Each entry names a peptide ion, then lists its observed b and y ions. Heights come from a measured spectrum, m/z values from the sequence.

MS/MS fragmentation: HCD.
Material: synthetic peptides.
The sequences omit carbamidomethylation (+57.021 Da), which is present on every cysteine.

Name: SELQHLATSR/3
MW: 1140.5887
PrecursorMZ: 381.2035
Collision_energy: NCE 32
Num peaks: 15
175.12 69 y1
217.08 306 b2
262.15 36 y2
330.17 12 b3
342.69 565 y6^2
363.20 320 y3
390.21 20 b7^2
406.72 32 y7^2
434.24 999 y4
463.26 81 y8^2
527.79 11 y9^2
547.32 806 y5
595.28 15 b5
684.38 475 y6
812.44 41 y7

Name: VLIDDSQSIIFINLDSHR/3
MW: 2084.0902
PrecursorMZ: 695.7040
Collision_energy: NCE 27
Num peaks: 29
175.12 30 y1
213.16 565 b2
312.18 14 y2
326.24 33 b3
371.19 10 y6^2
399.21 52 y3
427.73 10 y7^2
441.27 17 b4
501.26 23 y8^2
514.24 70 y4
557.80 14 y9^2
614.35 9 y10^2
627.32 43 y5
657.86 45 y11^2
721.89 30 y12^2
741.36 245 y6
765.41 103 y13^2
822.92 186 y14^2
854.45 140 y7
858.42 13 b8
880.43 612 y15^2
936.98 999 y16^2
971.50 13 b9
993.52 100 y17^2
1001.52 264 y8
1084.59 11 b10
1114.60 217 y9
1227.68 40 y10
1314.72 58 y11

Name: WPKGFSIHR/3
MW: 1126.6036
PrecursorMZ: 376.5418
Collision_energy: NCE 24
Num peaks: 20
156.59 138 y2^2
175.12 221 y1
213.13 67 y3^2
256.65 99 y4^2
284.14 27 b2
312.18 667 y2
330.18 30 y5^2
352.18 4 b6^2
358.70 285 y6^2
422.74 299 y7^2
425.26 220 y3
469.26 9 b4
471.27 999 y8^2
512.29 323 y4
616.32 14 b5
659.36 104 y5
703.36 63 b6
716.38 719 y6
816.44 8 b7
844.48 55 y7